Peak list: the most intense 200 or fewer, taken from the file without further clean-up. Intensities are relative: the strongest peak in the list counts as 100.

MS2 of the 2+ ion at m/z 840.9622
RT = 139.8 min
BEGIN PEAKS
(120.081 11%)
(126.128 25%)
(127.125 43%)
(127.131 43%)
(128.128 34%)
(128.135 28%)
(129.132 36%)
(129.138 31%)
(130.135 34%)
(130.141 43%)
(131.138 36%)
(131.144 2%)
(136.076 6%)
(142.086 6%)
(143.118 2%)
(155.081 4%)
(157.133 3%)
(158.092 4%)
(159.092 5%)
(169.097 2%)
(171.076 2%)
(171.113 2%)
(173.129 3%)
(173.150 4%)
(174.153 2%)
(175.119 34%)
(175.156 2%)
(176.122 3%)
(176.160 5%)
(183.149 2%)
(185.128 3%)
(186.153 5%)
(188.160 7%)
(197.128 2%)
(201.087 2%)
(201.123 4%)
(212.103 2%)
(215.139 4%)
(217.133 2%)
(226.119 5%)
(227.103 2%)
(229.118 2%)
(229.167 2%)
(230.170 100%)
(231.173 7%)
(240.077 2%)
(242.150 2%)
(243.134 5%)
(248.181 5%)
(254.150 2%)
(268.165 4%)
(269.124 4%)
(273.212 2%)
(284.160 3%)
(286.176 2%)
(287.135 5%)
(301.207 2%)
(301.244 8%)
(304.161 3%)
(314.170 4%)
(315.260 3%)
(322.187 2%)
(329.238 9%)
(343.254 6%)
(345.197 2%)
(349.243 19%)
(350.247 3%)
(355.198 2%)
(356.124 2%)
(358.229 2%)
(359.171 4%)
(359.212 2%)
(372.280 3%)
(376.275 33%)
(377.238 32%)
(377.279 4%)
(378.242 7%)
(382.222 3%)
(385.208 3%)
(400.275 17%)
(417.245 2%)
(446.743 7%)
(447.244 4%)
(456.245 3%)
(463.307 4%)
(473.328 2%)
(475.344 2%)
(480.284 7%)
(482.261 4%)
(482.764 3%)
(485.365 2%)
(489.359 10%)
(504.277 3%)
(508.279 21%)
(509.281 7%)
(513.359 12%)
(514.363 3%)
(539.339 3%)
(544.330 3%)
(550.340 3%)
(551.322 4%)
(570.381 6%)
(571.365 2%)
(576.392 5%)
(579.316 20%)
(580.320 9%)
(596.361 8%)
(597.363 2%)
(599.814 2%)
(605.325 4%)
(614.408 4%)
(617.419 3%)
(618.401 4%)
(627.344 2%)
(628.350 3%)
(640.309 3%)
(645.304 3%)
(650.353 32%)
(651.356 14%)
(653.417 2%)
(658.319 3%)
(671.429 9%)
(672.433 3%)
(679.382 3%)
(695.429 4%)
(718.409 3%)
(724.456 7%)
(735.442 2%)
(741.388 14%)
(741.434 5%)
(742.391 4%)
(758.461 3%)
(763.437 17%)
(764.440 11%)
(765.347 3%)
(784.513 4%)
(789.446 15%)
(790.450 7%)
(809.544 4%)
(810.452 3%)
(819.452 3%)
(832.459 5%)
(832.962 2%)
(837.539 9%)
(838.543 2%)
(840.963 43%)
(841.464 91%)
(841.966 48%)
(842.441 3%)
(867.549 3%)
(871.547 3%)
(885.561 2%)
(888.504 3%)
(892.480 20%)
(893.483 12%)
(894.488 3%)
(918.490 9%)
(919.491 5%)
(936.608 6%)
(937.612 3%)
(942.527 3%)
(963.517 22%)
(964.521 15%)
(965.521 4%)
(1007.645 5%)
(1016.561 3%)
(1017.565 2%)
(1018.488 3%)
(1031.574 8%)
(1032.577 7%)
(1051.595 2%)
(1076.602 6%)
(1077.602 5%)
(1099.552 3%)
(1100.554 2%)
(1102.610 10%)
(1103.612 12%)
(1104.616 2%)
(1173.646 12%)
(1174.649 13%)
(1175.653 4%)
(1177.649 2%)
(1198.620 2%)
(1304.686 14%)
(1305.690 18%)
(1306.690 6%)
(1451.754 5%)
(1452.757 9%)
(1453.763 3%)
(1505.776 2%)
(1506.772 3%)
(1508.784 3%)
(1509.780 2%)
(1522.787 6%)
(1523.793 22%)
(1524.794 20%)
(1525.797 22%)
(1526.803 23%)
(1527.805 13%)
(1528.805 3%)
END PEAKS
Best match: [TMT6plex]-FMAAIEAITSIER (0.99)
Elemental formula: C72[13C]4H126N17[15N]O22S
Bonds covered: 12 of 12
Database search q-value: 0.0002
From protein: Sodium/calcium exchanger Calx (Calx, Q9VDG5)
Position in protein: 145-157
Measured neutral mass: 1679.910 Da
Interpreted peaks:
immonium F	120.08
reporter ion	126.13
reporter ion	127.13
reporter ion	127.13
reporter ion	128.13
reporter ion	128.14
reporter ion	129.13
reporter ion	129.14
reporter ion	130.14
reporter ion	130.14
reporter ion	131.14
reporter ion	131.14
y1-NH3+	158.09
y1+	175.12
y1+ M+1	176.12
tag ion	230.17
tag ion M+1	231.17
internal AIT-H2O	268.17
internal AIT	286.18
y2-NH3+	287.14
y2+	304.16
internal AIE	314.17
a1+	349.24
a1+ M+1	350.25
b1+	377.24
b1+ M+1	378.24
internal AAIE	385.21
y3+	417.25
a2+	480.28
y4+	504.28
b2+	508.28
b2+ M+1	509.28
a3+	551.32
b3+	579.32
b3+ M+1	580.32
y5+	605.33
b4+	650.35
b4+ M+1	651.36
y6+	718.41
a5+	735.44
b5+	763.44
b5+ M+1	764.44
y7+	789.45
y7+ M+1	790.45
precursor++	840.96
b6+	892.48
b6+ M+1	893.48
b6+ M+2	894.49
y8+	918.49
y8+ M+1	919.49
b7+	963.52
b7+ M+1	964.52
b7+ M+2	965.52
y9+	1031.57
y9+ M+1	1032.58
b8+	1076.60
b8+ M+1	1077.60
y10+	1102.61
y10+ M+1	1103.61
y10+ M+2	1104.62
y11+	1173.65
y11+ M+1	1174.65
y11+ M+2	1175.65
b9+	1177.65
y12+	1304.69
y12+ M+1	1305.69
y12+ M+2	1306.69

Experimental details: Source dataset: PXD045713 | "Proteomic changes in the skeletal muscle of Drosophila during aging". Sample origin: Drosophila melanogaster. The sample: run type: fraction series; strain: w1118; material: thorax (skeletal muscle), male; mixed conditions: age 1 week and 8 weeks; fraction: 15. Digestion enzyme: trypsin. Instrument: Orbitrap Fusion; fragmentation: HCD.